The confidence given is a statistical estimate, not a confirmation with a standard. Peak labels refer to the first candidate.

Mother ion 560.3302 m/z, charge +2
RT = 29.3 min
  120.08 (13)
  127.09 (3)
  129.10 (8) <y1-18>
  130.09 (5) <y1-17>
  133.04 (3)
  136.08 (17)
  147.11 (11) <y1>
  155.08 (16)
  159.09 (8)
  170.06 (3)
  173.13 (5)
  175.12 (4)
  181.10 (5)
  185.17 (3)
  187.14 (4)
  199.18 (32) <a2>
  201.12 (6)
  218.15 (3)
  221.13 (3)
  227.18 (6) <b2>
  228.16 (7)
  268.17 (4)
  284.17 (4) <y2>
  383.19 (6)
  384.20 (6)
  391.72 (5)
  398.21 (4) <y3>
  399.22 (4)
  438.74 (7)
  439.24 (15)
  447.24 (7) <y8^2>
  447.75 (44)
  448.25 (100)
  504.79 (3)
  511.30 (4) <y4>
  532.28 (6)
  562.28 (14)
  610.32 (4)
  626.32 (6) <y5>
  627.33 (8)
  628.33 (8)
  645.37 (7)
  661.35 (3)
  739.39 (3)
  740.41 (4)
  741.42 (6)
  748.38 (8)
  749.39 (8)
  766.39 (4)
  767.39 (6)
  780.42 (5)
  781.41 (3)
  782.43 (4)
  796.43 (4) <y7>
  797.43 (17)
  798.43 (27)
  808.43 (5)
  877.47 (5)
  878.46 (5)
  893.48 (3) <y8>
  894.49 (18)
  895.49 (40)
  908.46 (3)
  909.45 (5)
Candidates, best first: {"LLPGIDLNHK": "90%"}
Mass error: +0.9 ppm
Cleavages seen: 7 of 9
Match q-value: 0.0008
Protein's organism: Equus caballus
Residues the ladder does not order: G4-I5

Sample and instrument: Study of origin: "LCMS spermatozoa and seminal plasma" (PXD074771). The analysed material came from Equus caballus. The peptides come from proteins digested with trypsin. Spectra from Q Exactive HF, fragmentation method HCD.